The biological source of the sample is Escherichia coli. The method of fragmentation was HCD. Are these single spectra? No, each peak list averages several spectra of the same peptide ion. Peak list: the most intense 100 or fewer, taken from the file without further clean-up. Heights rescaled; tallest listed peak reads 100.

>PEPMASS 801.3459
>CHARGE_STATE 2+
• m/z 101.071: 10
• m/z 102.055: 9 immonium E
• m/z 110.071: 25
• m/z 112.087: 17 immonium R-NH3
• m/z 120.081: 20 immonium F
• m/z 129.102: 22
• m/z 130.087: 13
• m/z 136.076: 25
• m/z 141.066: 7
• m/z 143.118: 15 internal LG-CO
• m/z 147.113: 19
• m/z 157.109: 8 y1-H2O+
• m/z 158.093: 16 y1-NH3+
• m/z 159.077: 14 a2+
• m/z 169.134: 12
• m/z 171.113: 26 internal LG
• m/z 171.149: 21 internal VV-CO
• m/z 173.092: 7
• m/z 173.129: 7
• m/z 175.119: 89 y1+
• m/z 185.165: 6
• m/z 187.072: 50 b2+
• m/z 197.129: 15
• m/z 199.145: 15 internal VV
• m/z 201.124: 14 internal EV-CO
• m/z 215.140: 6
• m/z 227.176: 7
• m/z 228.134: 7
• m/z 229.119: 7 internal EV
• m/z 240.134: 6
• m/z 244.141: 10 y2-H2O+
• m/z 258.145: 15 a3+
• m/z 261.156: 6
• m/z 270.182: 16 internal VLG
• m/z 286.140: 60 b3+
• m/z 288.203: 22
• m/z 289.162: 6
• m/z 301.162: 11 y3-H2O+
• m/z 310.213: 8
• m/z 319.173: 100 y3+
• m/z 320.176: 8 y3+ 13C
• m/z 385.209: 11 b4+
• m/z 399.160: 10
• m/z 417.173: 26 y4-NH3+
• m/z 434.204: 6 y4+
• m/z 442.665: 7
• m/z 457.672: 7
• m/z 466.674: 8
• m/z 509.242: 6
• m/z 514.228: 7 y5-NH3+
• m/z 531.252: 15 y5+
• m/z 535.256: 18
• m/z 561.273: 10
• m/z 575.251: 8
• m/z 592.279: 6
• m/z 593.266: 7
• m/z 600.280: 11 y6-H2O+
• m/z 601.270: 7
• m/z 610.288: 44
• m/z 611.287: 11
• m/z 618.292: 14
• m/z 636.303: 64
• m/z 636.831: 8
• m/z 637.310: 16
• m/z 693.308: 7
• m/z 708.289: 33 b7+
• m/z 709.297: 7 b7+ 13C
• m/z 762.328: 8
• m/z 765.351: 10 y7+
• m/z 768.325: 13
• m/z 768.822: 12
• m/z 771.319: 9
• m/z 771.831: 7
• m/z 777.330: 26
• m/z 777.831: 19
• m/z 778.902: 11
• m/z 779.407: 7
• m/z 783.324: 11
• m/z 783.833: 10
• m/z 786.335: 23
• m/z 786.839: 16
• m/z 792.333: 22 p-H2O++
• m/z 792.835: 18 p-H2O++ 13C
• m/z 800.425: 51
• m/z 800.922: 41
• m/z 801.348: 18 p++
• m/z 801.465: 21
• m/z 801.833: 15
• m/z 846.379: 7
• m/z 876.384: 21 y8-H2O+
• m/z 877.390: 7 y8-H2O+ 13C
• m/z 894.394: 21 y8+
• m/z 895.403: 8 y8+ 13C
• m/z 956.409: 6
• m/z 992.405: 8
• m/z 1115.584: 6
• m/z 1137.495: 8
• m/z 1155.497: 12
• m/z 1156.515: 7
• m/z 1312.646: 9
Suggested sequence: GEVVLGDEFSPDGSR with a potassium ion in place of a proton (+37.956 Da); the site is not settled
ID confidence: near certain
From protein: Phosphoribosylaminoimidazole-succinocarboxamide synthase (purC, P0A7D7)
Position in protein: 185-199